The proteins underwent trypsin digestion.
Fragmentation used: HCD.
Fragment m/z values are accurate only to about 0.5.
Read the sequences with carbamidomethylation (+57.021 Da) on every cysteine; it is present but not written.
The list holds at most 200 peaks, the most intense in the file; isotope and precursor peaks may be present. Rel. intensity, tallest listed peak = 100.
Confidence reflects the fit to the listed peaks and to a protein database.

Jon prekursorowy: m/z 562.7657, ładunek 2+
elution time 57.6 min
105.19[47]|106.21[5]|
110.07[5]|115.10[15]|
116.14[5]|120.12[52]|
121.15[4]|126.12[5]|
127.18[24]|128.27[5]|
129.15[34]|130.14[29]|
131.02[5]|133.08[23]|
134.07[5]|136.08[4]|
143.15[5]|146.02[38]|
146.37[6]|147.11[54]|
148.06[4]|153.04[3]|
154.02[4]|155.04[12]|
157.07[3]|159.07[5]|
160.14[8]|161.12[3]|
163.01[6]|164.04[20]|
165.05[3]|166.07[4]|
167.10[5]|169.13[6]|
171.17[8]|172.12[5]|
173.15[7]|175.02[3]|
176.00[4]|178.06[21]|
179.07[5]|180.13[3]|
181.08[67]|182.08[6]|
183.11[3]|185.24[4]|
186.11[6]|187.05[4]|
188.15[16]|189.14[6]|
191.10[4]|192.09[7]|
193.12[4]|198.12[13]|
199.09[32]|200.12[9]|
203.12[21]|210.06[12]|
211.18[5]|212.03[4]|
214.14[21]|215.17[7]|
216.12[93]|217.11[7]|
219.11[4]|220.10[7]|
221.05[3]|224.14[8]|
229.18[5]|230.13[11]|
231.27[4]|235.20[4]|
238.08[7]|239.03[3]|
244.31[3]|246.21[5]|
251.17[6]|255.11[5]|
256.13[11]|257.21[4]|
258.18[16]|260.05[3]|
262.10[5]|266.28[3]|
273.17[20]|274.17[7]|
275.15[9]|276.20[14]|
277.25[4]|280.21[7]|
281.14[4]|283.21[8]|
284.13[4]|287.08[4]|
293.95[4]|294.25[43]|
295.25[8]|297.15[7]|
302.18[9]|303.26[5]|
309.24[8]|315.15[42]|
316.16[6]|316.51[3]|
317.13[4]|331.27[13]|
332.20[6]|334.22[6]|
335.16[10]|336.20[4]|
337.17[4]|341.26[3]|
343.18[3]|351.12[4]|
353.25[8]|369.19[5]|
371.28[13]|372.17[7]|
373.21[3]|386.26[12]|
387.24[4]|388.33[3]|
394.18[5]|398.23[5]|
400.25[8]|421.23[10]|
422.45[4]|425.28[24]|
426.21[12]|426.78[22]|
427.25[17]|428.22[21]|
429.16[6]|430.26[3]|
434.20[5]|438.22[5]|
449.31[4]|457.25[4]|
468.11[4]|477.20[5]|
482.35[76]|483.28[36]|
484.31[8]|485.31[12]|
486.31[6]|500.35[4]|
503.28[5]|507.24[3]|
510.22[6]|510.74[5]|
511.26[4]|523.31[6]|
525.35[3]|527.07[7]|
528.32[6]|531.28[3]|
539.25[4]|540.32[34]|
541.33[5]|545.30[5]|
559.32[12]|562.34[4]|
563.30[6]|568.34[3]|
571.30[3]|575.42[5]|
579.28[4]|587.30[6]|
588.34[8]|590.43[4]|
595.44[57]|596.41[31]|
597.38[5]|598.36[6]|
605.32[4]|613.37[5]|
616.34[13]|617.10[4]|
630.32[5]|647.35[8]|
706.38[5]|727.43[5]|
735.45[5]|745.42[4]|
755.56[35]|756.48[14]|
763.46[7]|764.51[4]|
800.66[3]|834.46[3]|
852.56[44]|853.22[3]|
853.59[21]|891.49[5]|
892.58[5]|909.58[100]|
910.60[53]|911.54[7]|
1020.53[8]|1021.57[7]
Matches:
1. SQGPCLGMFK	99%
Molecular formula: C48H77N13O14S2; Calculated monoisotopic mass: 1123.5154 Da; Bonds covered: 8 of 9; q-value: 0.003; Measured neutral mass: 1123.517 Da; Peptide ends: one end was not made by the enzyme; Residues whose order the peaks leave open: S1-Q2
Peak labels:
147.11,y1+ +K
294.25,y2+ +F
425.28,y3+ +M
482.35,y4+ +G
595.44,y5+ +L
755.56,y6+ +C
852.56,y7+ +P
426.78,y7++
909.58,y8+ +G
216.12,b2+ +SQ
273.17,b3+ +G
129.15,y1-H2O+
276.20,y2-H2O+
1020.53,y9-NH3+
198.12,b2-H2O+
199.09,b2-NH3+
256.13,b3-NH3+
353.25,b4-NH3+
188.15,a2+
120.12,imm F
756.48,y6+ isotope
910.60,y8+ isotope